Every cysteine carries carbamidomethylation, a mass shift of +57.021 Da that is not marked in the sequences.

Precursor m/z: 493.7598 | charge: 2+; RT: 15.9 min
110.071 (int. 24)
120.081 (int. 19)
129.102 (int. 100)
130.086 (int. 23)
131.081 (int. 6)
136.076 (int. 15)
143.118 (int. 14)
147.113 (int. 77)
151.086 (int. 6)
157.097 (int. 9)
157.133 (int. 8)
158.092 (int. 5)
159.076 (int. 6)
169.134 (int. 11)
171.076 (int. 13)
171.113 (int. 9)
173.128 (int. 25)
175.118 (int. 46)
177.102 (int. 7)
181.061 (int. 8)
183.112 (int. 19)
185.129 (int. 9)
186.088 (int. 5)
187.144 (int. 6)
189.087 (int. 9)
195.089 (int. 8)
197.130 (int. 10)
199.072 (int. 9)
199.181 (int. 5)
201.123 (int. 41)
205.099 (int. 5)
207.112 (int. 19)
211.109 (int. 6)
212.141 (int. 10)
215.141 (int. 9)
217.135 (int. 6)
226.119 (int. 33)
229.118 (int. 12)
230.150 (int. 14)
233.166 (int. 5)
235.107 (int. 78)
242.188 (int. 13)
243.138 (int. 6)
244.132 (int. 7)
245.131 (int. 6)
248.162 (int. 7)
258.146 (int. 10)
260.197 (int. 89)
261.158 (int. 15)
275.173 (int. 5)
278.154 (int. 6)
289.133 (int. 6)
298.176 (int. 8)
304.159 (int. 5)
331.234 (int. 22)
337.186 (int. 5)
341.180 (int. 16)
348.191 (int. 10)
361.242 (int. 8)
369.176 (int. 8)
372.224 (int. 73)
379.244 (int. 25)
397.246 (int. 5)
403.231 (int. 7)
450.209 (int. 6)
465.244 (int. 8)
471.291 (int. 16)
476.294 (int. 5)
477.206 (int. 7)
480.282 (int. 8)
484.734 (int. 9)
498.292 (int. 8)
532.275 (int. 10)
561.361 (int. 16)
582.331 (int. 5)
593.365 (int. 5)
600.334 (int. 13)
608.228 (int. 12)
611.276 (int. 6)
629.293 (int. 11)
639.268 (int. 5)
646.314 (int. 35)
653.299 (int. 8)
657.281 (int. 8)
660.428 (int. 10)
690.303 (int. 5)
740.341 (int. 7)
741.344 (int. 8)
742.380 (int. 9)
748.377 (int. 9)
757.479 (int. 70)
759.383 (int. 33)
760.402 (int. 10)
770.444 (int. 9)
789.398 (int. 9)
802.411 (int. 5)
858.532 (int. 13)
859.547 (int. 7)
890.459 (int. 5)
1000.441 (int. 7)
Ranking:
#1 ESGLEVPQK: 99%
Mods: none | Theoretical neutral mass: 985.5080 Da | Error: -3.0 ppm | Cleavages seen: 6 of 8 | Protein match: Collagen alpha-1(VII) chain (COL7A1, A0AAA9TK71) | Residues: 450-458 | Taxon: Bos taurus | Residues the ladder does not order: E1-S2, G3-L4
Fragment ions: 147.113 is y1 | 275.173 is y2 | 372.224 is y3 | 471.291 is y4 | 600.334 is y5 | 770.444 is y7 | 129.102 is y1-18 | 130.086 is y1-17 | 258.146 is y2-17 | 582.331 is y5-18 | 199.072 is b2-18 | 369.176 is b4-18 | 189.087 is a2

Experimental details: The sample originates from Bos taurus. Experimental condition: strain: Holstein; material: rumen epithelium. Cleavage enzyme: trypsin. Acquired on Q Exactive HF with HCD.